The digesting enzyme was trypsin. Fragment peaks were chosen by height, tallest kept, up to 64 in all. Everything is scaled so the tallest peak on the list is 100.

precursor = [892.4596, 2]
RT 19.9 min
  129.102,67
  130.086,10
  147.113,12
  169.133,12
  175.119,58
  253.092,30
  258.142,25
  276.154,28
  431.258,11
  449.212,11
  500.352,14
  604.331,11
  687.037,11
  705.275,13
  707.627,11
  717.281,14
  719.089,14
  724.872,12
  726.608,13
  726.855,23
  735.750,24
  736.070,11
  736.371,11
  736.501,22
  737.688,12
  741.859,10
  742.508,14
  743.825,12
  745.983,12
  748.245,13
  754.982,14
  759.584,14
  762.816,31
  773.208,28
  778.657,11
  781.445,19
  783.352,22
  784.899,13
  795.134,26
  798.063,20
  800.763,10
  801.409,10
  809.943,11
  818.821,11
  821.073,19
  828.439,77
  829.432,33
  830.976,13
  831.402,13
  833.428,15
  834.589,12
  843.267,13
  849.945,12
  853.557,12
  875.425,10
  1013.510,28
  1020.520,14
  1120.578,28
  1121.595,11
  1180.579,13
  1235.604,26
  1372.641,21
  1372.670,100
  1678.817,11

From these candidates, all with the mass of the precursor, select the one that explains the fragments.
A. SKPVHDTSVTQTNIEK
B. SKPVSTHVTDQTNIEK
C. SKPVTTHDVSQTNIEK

Best fit: A
Matched ions (b and y): 10 for A, 7 for B and 7 for C.

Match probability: 99%
What each peak is: {"129.10": "y1-18", "130.09": "y1-17", "147.11": "y1", "258.14": "y2-18", "276.15": "y2", "449.21": "internal PVHD", "604.33": "y5", "736.37": "y13(2+)", "784.90": "y14(2+)", "833.43": "y7", "1120.58": "y10", "1180.58": "b11", "1235.60": "y11", "1372.67": "y12"}